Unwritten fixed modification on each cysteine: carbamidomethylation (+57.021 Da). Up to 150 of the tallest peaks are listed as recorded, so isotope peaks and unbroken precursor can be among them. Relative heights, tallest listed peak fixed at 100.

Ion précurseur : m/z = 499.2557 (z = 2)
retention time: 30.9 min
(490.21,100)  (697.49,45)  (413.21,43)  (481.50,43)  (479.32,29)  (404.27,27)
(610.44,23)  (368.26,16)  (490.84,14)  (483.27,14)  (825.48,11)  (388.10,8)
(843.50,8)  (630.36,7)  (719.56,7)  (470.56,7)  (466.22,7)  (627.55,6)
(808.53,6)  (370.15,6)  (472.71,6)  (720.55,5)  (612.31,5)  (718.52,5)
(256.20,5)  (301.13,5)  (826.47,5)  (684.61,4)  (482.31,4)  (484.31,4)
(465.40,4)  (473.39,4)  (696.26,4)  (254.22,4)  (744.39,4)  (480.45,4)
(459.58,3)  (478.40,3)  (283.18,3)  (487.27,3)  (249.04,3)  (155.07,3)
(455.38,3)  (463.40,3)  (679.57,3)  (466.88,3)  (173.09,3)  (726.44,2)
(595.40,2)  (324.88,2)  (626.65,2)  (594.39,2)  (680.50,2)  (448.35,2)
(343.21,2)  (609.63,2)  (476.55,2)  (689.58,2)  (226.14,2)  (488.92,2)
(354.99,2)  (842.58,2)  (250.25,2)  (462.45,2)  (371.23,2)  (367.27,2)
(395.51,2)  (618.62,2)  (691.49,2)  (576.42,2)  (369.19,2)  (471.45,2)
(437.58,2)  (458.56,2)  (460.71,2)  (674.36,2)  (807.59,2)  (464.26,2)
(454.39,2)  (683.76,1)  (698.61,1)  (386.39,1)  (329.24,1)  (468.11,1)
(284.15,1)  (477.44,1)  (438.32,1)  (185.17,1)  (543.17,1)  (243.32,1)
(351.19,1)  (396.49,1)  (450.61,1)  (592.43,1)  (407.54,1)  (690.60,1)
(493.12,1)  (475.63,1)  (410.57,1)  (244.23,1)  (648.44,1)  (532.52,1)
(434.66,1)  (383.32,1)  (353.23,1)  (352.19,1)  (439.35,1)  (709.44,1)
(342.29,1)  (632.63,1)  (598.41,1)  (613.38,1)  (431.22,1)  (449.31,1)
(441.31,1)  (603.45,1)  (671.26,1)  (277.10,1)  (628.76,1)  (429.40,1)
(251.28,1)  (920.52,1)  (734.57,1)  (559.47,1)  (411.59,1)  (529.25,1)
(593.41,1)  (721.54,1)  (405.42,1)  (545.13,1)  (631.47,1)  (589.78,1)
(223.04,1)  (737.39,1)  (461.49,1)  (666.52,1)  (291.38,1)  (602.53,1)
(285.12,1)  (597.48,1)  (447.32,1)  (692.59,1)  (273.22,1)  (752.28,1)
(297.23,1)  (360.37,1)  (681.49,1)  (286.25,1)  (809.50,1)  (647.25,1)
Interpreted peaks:
m/z 254.22: y2 +VK[+8.0142]
m/z 368.26: y3 +N
m/z 610.44: y5 +LE
m/z 697.49: y6 +S
m/z 825.48: y7 +Q
m/z 413.21: y7^2
m/z 173.09: b2 +GD
m/z 301.13: b3 +Q
m/z 388.10: b4 +S
m/z 630.36: b6 +LE
m/z 744.39: b7 +N
m/z 843.50: b8 +V
m/z 479.32: y4-H2O
m/z 808.53: y7-NH3
m/z 404.27: y7-H2O^2
m/z 283.18: b3-H2O
m/z 370.15: b4-H2O
m/z 483.27: b5-H2O
m/z 612.31: b6-H2O
m/z 726.44: b7-H2O
m/z 490.21: precursor-H2O^2
m/z 369.19: y3 iso1
m/z 480.45: y4-H2O iso1
m/z 613.38: b6-H2O iso1
m/z 631.47: b6 iso1
m/z 698.61: y6 iso1
m/z 809.50: y7-NH3 iso1
Best candidate: GDQSLENVK[+8.0142]
P(correct): 0.99
Intensity explained: 56%
Bond coverage: 6 of 8
Species: Staphylococcus aureus
Observed mass: 996.497 Da

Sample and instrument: Sample: Staphylococcus aureus subsp. aureus str. Newman. Digestion of the proteins employed trypsin. Precursors were fragmented using CID. The fragment scans are low resolution (about ±0.5 m/z).